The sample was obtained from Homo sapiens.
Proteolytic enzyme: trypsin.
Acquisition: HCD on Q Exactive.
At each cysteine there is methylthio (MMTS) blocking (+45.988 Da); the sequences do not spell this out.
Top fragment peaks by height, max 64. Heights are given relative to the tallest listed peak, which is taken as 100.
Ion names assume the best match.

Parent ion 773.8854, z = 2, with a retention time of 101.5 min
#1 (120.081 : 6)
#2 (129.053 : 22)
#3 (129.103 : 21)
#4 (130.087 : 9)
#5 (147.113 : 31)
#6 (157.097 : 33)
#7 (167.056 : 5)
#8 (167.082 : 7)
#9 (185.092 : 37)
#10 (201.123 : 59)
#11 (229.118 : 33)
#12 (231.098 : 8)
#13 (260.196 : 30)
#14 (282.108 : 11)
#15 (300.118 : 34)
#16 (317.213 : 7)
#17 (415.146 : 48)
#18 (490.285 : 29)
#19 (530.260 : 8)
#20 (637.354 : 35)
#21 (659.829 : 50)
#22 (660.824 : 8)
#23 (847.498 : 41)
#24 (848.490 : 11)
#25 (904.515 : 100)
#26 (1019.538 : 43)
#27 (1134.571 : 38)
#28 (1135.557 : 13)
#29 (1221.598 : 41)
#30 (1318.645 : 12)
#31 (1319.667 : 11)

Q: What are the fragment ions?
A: 147.113 = y1; 260.196 = y2; 490.285 = y4; 637.354 = y5; 847.498 = y7; 904.515 = y8; 1019.538 = y9; 1134.571 = y10; 1221.598 = y11; 1318.645 = y12; 659.829 = y12^2; 229.118 = b2; 129.103 = y1-H2O; 130.087 = y1-NH3; 201.123 = a2; 157.097 = PS-CO internal; 167.082 = PS-H2O internal; 185.092 = PS internal; 231.098 = TE internal; 282.108 = PSD-H2O internal; 300.118 = PSD internal; 415.146 = PSDN[+0.9840] internal; 120.081 = imm F

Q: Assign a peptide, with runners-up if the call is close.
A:
1) VEPSDN[+0.9840]GPLFTELK, probability 99%

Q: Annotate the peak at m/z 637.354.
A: The peak at m/z 637.354 is the ion y5, which here means the last 5 residues (FTELK), charge 1+.

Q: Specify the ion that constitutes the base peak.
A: m/z 904.515 represents y8, namely the last 8 residues (GPLFTELK), charge 1+.

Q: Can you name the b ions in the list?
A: b2.